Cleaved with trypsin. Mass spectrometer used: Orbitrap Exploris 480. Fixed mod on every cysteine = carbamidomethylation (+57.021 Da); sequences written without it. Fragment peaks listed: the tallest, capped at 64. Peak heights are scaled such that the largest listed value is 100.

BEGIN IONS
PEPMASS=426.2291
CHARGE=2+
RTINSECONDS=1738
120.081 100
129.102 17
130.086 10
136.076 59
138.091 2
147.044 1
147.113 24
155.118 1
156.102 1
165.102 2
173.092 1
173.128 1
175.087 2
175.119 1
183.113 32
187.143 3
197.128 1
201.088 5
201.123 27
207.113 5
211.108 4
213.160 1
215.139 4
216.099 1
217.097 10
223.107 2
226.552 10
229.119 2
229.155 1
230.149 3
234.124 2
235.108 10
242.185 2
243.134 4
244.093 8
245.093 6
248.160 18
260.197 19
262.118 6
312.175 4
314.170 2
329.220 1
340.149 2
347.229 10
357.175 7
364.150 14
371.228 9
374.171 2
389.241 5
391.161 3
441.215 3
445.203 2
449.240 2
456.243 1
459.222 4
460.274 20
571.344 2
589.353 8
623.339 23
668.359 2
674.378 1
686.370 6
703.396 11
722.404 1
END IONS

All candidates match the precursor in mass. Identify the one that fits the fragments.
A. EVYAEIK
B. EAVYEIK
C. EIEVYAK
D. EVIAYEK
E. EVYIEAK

Pick A, EVYAEIK. The matched b and y ions number 8 for A, 5 for B, 3 for C, 5 for D and 6 for E.

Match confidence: very high
Ions assigned:
ion	m/z
Imm-Y	136.076
a2	201.123
y1	147.113
y5	623.339
y4	460.274
y2	260.197
y1-H2O	129.102
internal-YAE	364.150
y1-NH3	130.086
y3-H2O	371.228
y3	389.241
y5^2+	312.175
b2-H2O	211.108
b3-H2O	374.171
y2-H2O	242.185
b2	229.119
internal-AEI	314.170
b4-H2O	445.203
y6	722.404